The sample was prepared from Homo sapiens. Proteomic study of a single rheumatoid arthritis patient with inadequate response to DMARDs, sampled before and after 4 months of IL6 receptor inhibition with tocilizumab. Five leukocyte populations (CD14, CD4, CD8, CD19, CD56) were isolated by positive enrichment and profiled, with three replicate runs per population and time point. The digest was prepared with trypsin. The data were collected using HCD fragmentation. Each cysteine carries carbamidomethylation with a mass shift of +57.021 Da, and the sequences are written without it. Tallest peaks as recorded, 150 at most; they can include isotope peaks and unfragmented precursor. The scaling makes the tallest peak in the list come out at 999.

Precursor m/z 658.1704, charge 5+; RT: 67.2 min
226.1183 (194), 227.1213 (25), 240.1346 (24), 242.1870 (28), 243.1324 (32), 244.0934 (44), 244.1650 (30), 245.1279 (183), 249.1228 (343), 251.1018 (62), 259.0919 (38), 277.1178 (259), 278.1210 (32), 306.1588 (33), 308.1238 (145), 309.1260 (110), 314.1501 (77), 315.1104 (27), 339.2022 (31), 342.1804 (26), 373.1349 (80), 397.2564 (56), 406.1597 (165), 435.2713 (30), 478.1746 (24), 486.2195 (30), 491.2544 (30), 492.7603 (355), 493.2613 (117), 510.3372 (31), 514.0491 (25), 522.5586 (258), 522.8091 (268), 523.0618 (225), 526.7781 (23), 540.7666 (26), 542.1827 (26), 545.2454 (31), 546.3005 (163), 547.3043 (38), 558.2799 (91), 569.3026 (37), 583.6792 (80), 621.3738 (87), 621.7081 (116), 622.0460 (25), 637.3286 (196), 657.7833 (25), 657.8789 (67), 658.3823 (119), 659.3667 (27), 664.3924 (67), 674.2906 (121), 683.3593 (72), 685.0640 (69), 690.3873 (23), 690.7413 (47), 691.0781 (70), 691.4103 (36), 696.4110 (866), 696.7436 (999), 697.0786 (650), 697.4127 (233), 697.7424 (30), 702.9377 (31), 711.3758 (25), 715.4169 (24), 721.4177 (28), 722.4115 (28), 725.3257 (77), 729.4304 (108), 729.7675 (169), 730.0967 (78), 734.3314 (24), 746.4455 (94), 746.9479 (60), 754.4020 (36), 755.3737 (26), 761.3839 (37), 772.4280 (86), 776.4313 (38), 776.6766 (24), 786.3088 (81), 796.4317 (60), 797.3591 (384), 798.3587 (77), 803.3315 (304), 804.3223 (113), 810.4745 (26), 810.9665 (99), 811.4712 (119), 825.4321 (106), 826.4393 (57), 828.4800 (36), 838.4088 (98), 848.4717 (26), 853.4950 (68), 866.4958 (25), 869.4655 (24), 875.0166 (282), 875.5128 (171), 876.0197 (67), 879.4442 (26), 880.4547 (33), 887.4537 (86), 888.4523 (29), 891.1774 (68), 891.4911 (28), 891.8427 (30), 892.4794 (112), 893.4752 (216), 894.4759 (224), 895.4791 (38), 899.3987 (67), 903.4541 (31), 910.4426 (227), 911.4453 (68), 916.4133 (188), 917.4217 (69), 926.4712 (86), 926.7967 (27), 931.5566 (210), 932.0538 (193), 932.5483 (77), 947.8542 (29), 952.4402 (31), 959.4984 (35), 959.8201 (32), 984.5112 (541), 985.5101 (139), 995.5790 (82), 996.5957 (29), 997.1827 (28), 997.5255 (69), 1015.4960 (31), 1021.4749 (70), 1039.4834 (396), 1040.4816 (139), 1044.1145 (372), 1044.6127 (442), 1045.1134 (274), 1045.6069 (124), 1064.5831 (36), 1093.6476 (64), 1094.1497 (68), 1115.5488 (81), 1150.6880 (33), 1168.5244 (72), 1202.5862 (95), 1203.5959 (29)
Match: ALPFWNEEIVPQIKEGKRVLIAAHGNSLR at M+1
Assignment confidence: 0.85
Lower-ranked matches: none
Intensity explained: 44%
Bonds covered: 12 of 28
Protein: Phosphoglycerate mutase 1 (PGAM1, P18669)
Location: 163-191
Organism: Homo sapiens
Observed mass: 3285.816 Da (M+1 peak)
Peaks accounted for:
  339.2022 internal PQI
  342.1804 y6 2+
  373.1349 internal NEE
  486.2195 internal NEEI
  546.3005 y5
  547.3043 y5 M+1
  583.6792 y16 3+
  621.3738 y17 3+
  621.7081 y17 3+ M+1
  622.0460 y17 3+ M+2
  674.2906 internal PFWNE
  683.3593 y6
  696.4110 y19 3+
  696.7436 y19 3+ M+1
  697.0786 y19 3+ M+2
  697.4127 y19 3+ M+3
  729.4304 y20 3+
  729.7675 y20 3+ M+1
  730.0967 y20 3+ M+2
  746.4455 y14 2+
  746.9479 y14 2+ M+1
  754.4020 y7
  803.3315 internal PFWNEE
  810.9665 y15 2+
  811.4712 y15 2+ M+1
  825.4321 y8
  826.4393 y8 M+1
  866.4958 y16-NH3 2+
  875.0166 y16 2+
  875.5128 y16 2+ M+1
  876.0197 y16 2+ M+2
  891.1774 y24 3+
  931.5566 y17 2+
  932.0538 y17 2+ M+1
  932.5483 y17 2+ M+2
  995.5790 y18 2+
  1044.1145 y19 2+
  1044.6127 y19 2+ M+1
  1045.1134 y19 2+ M+2
  1045.6069 y19 2+ M+3
  1093.6476 y20 2+
  1094.1497 y20 2+ M+1